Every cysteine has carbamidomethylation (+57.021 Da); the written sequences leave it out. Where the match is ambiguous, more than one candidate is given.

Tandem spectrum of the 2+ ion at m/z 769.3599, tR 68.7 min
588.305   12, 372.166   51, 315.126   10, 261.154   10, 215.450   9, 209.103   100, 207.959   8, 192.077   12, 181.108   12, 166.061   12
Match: AHYVLM[+15.9949]NVECSAK 60%
Precursor neutral mass: 1536.705 Da
Peaks accounted for: 181.108 -> a2, 209.103 -> b2, 372.166 -> b3

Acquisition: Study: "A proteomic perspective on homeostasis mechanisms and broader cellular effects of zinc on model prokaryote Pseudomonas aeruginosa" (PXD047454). The sample comes from Pseudomonas aeruginosa PAO1. Recorded for this sample: material: cells; medium: M9 minimal medium; time: 16 h (mid-log phase). Digestion enzyme: trypsin. Source instrument: Q Exactive.